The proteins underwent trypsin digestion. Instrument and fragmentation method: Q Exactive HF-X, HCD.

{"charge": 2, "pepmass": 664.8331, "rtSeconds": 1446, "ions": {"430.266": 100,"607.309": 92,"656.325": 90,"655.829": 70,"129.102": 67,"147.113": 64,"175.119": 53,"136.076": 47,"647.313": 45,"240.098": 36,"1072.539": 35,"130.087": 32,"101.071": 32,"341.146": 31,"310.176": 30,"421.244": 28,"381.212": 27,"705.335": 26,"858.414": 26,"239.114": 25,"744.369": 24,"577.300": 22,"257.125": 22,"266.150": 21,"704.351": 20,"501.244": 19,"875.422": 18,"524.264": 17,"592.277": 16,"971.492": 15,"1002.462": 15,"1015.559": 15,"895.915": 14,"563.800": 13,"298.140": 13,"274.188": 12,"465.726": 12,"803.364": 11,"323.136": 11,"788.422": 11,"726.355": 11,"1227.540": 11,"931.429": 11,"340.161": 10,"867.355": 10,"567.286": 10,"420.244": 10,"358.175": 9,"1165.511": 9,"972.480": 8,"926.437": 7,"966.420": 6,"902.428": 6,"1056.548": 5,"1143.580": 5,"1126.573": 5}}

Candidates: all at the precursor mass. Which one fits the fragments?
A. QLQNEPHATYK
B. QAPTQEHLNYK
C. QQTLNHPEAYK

Result: C, QQTLNHPEAYK.

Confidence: 99%
Peak labels: 147.113 = y(1), 310.176 = y(2), 381.212 = y(3), 607.309 = y(5), 744.369 = y(6), 858.414 = y(7), 971.492 = y(8), 1072.539 = y(9), 257.125 = b(2), 358.175 = b(3), 129.102 = y(1)-18, 130.087 = y(1)-17, 726.355 = y(6)-18, 239.114 = b(2)-18, 240.098 = b(2)-17, 340.161 = b(3)-18, 341.146 = b(3)-17, 567.286 = b(5)-18, 704.351 = b(6)-18, 705.335 = b(6)-17, 931.429 = b(8)-17, 465.726 = b(8)-18^2, 1002.462 = b(9)-17, 501.244 = b(9)-18^2, 1165.511 = b(10)-17, 101.071 = a(1), 655.829 = prec-18^2, 656.325 = prec-17^2, 298.140 = internal PEA, 136.076 = Imm-Y